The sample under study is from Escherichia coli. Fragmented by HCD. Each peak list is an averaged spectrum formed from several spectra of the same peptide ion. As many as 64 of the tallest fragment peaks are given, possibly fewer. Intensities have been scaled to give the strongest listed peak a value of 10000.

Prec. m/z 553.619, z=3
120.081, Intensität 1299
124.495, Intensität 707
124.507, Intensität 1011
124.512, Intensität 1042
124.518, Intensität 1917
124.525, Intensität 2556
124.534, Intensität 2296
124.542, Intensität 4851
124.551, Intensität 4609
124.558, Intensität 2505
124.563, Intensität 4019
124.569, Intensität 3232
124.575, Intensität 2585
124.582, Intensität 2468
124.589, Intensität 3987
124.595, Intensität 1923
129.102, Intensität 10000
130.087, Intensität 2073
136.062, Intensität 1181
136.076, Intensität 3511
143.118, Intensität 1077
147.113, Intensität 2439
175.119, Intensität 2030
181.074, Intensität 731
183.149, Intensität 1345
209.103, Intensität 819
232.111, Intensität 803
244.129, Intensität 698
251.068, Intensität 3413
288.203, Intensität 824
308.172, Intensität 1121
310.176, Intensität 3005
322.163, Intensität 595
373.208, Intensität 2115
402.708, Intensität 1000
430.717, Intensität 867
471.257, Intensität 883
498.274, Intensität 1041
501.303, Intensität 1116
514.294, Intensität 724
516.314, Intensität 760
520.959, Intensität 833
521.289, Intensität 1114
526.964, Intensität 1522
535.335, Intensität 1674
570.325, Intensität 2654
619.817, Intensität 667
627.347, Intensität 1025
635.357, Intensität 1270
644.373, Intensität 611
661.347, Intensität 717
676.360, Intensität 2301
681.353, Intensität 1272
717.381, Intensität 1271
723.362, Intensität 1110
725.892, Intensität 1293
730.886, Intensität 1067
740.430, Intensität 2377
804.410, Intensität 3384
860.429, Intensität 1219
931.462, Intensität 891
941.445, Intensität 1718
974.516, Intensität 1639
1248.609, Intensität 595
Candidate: KVIGH[+79.9663]LAHGNLEYK, 90%
Formula: C72H116N21O22P | Matched intensity: 23% | Cleavages seen: 5 of 13 | Residues the ladder does not order: K1-L6, G9-E12
Annotated peaks: {"129.102": "y1-H2O", "130.087": "y1-NH3", "136.076": "immonium Y", "147.113": "y1", "310.176": "y2", "430.717": "y7(2+)", "520.959": "precursor-H3PO4(3+)", "521.289": "precursor-H3PO4(3+) iso1", "723.362": "y6", "860.429": "y7", "931.462": "y8"}